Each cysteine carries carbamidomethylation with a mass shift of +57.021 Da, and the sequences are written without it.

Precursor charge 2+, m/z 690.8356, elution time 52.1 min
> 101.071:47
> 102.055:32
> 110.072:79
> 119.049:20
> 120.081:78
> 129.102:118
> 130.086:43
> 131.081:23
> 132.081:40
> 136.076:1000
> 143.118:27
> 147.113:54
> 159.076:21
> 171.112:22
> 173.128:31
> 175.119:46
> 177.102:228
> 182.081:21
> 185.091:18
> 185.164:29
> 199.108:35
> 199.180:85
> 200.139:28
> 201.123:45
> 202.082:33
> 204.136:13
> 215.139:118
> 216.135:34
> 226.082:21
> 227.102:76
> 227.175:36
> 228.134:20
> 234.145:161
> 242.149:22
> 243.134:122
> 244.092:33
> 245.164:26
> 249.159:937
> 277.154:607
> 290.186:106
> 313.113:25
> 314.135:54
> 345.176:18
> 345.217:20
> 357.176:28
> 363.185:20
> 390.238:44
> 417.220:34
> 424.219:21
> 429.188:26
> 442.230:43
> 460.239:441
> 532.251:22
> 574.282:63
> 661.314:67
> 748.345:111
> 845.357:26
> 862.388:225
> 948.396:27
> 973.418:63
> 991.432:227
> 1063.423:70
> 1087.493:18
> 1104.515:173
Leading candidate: YLIENSSNPESK - 99%
PTMs: none; Formula: C59H93N15O23; Backbone bonds with an ion: 10 of 11; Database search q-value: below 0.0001; Source protein: 14-3-3 protein theta (ywhaqb, Q803M8); Protein positions: 104-115; Taxon: Danio rerio; Order taken from the database: Y1-L2
Peak annotations:
102.055	imm E
129.102	y1-H2O
130.086	y1-NH3
136.076	imm Y
147.113	y1
199.108	internal PE-CO
199.180	internal LI-CO
202.082	internal NS
215.139	internal IE-CO
216.135	y2-H2O
226.082	internal EN-H2O
227.102	internal PE
227.175	internal LI
234.145	y2
243.134	internal IE
244.092	internal EN
249.159	a2
277.154	b2
314.135	internal PES
345.176	y3-H2O
357.176	internal IEN
363.185	y3
390.238	b3
442.230	y4-H2O
460.239	y4
574.282	y5
661.314	y6
748.345	y7
845.357	y8-NH3
862.388	y8
973.418	y9-H2O
991.432	y9
1087.493	y10-NH3
1104.515	y10

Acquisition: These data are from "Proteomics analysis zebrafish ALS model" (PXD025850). The biological source of the sample is Danio rerio. Recorded for this sample: material: whole larvae; time: 6 days post fertilization. Cleaved with trypsin. The experiment used Q Exactive as its mass spectrometer.